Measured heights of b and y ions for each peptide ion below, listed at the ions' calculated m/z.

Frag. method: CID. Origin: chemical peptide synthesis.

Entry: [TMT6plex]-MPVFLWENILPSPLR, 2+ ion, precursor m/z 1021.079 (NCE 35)
361.211 31 b1
385.256 3 y3
458.263 2 b2
472.288 2 y4
557.332 11 b3
569.341 33 y5
682.425 18 y6
704.400 24 b4
795.509 5 y7
817.484 24 b5
840.977 2 y14^2
909.552 28 y8
1003.564 13 b6
1038.594 17 y9
1132.606 15 b7
1224.674 37 y10
1246.649 10 b8
1337.758 22 y11
1359.733 18 b9
1472.817 28 b10
1484.826 21 y12
1583.894 3 y13
1656.902 2 b12
1680.947 100 y14
1867.039 1 b14

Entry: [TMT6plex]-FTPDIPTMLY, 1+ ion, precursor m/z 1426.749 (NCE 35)
478.286 11 b2
624.306 6 y5
690.366 100 b4
737.390 2 y6
803.450 71 b5
900.503 2 b6
949.470 10 y8
1001.551 9 b7
1050.518 7 y9
1132.591 30 b8
1245.675 60 b9

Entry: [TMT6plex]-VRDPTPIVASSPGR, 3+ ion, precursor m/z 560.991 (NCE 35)
175.119 4 y1
243.174 11 b2^2
252.132 1 y5^2
300.687 100 b3^2
329.239 11 b1
349.213 1 b4^2
399.737 17 b5^2
416.225 10 y4
442.253 11 y9^2
448.264 5 b6^2
485.340 4 b2
503.257 36 y5
504.806 44 b7^2
541.304 8 y11^2
554.340 14 b8^2
574.294 46 y6
589.858 20 b9^2
600.367 8 b3
633.374 14 b10^2
673.363 51 y7
676.890 20 b11^2
753.927 13 b13^2
786.447 7 y8
798.467 8 b5
883.500 24 y9
1008.604 5 b7
1081.600 30 y11

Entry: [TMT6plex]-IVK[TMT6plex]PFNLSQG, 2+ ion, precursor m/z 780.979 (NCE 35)
291.130 1 y3
343.254 20 b1
442.323 15 b2
522.354 11 b5^2
560.322 2 y8^2
579.376 95 b6^2
635.918 100 b7^2
665.325 17 y6
679.434 82 b8^2
743.463 75 b9^2
762.378 29 y7
799.581 55 b3
896.633 1 b4
1043.702 7 b5
1119.636 23 y8
1157.745 9 b6
1218.704 27 y9
1270.829 7 b7
1357.861 6 b8

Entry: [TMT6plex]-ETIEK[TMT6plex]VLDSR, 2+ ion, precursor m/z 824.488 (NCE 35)
262.151 35 y2
359.213 4 b1
377.178 2 y3
460.260 3 b2
473.798 1 y6^2
490.262 1 y4
530.326 2 b5^2
573.345 2 b3
579.860 2 b6^2
589.330 2 y5
594.861 1 y8^2
636.402 4 b7^2
645.385 10 y9^2
693.916 18 b8^2
702.387 10 b4
737.432 7 b9^2
946.588 8 y6
1059.645 4 b5
1075.631 3 y7
1158.714 5 b6
1188.715 3 y8
1271.797 5 b7
1289.763 7 y9
1386.824 100 b8
1473.856 4 b9

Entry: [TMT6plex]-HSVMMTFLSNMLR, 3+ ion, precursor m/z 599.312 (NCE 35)
175.119 4 y1
227.634 1 b2^2
267.147 4 y4^2
277.168 7 b3^2
288.203 15 y2
342.689 18 b4^2
367.229 8 b1
408.209 18 b5^2
419.243 11 y3
440.739 11 y7^2
454.261 4 b2
458.733 27 b6^2
491.263 12 y8^2
532.267 69 b7^2
533.286 51 y4
553.330 32 b3
556.783 27 y9^2
588.809 85 b8^2
620.318 100 y5
622.303 19 y10^2
632.325 58 b9^2
684.370 22 b4
689.346 19 b10^2
715.354 5 y12^2
733.403 74 y6
754.867 25 b11^2
811.409 56 b12^2
815.411 12 b5
880.471 32 y7
916.458 10 b6
981.519 10 y8
1063.527 4 b7
1112.559 3 y9

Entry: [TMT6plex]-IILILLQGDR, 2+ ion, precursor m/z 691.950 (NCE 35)
343.254 53 b1
347.167 5 y3
407.743 5 y7^2
456.338 45 b2
475.226 12 y4
520.827 12 y9^2
569.422 51 b3
588.310 20 y5
682.506 77 b4
701.394 26 y6
795.591 57 b5
814.478 41 y7
908.675 25 b6
927.562 54 y8
1036.733 16 b7
1040.646 100 y9
1093.755 2 b8
1208.782 39 b9

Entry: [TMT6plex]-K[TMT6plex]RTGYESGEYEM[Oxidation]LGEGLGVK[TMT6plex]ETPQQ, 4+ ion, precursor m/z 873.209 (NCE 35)
372.188 86 y3
473.235 14 y4
735.701 29 b15^3
754.709 43 b16^3
792.943 86 y13^2
811.410 86 b18^3
844.577 71 b3
959.536 29 y6
1103.049 29 b15^2
1115.626 100 y8
1131.559 14 b16^2
1188.101 14 b17^2

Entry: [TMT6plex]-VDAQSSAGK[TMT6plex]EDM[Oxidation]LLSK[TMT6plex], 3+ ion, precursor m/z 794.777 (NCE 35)
444.266 2 b2
716.396 2 b10^2
773.909 100 b11^2
836.511 1 y5
1080.581 1 y7

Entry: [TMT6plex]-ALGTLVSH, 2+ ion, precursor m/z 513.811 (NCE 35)
156.077 21 y1
243.109 39 y2
301.207 3 b1
342.177 9 y3
414.291 4 b2
455.261 3 y4
471.313 3 b3
572.361 9 b4
613.330 2 y6
685.445 43 b5
726.414 2 y7
784.513 100 b6
871.545 78 b7

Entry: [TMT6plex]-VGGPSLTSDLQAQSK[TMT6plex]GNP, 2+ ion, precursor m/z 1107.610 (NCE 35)
386.260 2 b2
443.282 3 b3
627.366 3 b5
644.393 2 y4
731.425 6 y5
740.450 5 b6
841.498 5 b7
859.484 4 y6
886.473 5 y15^2
914.984 2 y16^2
928.530 2 b8
930.521 8 y7
943.495 2 y17^2
964.546 15 b15^2
993.057 6 b16^2
1043.557 61 b9
1050.078 100 b17^2
1058.579 26 y8
1156.641 2 b10
1171.663 18 y9
1284.700 8 b11
1286.690 3 y10
1355.737 3 b12
1373.722 5 y11
1474.770 4 y12
1483.795 6 b13
1570.827 2 b14
1587.854 3 y13
1771.939 4 y15
1828.960 2 y16
1885.982 4 y17
1985.107 2 b16

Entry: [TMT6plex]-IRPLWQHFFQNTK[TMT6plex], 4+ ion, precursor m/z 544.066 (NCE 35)
239.165 1 y2^2
296.187 1 y3^2
343.254 7 b1
360.216 4 y4^2
376.276 30 y1
387.568 11 b7^3
433.750 5 y5^2
436.591 45 b8^3
448.289 2 b5^2
477.323 34 y2
485.613 42 b9^3
499.355 7 b2
507.285 4 y6^2
512.319 7 b6^2
528.300 100 b10^3
558.970 2 y11^3
566.314 15 b11^3
575.814 5 y7^2
580.848 70 b7^2
591.366 42 y3
599.997 14 b12^3
639.843 1 y8^2
654.382 77 b8^2
719.425 14 y4
727.917 79 b9^2
791.946 23 b10^2
848.967 4 b11^2
866.493 3 y5
1023.630 2 b6

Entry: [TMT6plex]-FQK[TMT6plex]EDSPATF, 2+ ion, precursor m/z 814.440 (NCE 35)
377.239 2 b1
435.224 2 y4
505.297 3 b2
522.256 4 y5
553.816 100 b5^2
597.332 10 b6^2
637.283 2 y6
645.858 4 b7^2
681.377 16 b8^2
731.901 22 b9^2
862.555 1 b3
991.598 1 b4
1106.625 14 b5
1123.583 1 y8
1193.657 6 b6
1251.642 1 y9